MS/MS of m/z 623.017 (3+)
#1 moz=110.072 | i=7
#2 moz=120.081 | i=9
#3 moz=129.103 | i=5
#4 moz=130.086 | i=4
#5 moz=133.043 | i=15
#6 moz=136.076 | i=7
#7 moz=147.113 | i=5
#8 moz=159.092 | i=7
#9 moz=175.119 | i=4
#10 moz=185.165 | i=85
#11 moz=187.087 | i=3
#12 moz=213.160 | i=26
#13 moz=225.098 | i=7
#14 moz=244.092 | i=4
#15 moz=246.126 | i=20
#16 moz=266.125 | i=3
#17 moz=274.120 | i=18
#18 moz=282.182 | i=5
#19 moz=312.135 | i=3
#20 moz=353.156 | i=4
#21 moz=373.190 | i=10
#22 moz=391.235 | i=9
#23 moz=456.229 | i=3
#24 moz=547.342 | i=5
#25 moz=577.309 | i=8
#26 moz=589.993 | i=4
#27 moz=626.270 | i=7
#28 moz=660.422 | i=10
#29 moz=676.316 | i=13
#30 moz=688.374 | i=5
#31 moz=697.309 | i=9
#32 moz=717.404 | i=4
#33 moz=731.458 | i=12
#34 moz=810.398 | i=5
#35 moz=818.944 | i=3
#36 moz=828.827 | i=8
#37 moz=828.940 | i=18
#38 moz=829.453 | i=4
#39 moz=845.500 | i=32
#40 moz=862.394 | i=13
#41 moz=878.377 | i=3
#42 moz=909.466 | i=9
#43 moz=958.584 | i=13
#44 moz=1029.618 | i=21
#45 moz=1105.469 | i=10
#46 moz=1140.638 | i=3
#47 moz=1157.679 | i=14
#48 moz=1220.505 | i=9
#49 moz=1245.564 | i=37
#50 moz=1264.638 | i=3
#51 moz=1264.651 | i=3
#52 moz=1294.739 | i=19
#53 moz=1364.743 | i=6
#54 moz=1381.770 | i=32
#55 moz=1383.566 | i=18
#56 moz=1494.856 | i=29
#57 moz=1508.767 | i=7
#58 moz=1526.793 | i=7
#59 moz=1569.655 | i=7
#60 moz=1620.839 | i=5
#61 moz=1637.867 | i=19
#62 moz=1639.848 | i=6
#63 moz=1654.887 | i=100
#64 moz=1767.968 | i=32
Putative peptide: VLC(+57.02)ISHQALNALRPFK - 0.99
Modified residues: carbamidomethylation on C3 | Elemental formula: C84H139N25O21S | Calculated monoisotopic mass: 1866.0298 Da | Intensity explained: 70% | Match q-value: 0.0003 | Organism: Trypanosoma brucei | Measured neutral mass: 1866.029 Da
Assigned peaks: 110.07 immonium H | 120.08 immonium F | 129.10 y1-H2O+ | 130.09 y1-NH3+ | 133.04 immonium C(cam) | 147.11 y1+ | 185.17 a2+ | 213.16 b2+ | 225.10 int(SH) | 246.13 int(LC(+57.02)-CO) | 266.13 int(HQ) | 274.12 int(LC(+57.02)) | 353.16 int(SHQ) | 373.19 b3+ | 391.24 y3+ | 589.99 y15+++ | 660.42 y5+ | 731.46 y6+ | 818.94 y14-H2O++ | 845.50 y7+ | 909.47 b8+ | 958.58 y8+ | 1029.62 y9+ | 1157.68 y10+ | 1294.74 y11+ | 1364.74 y12-NH3+ | 1381.77 y12+ | 1494.86 y13+ | 1637.87 y14-NH3+ | 1654.89 y14+ | 1767.97 y15+

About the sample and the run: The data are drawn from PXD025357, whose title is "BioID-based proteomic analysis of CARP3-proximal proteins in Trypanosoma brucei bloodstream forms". Sampled organism(s): Trypanosoma brucei. Experimental condition: material: cells; time: bloodstream form. Protein digestion was performed with trypsin. Acquired on Q Exactive. Fragments with a clear isotope pattern were recalculated as singly charged ions.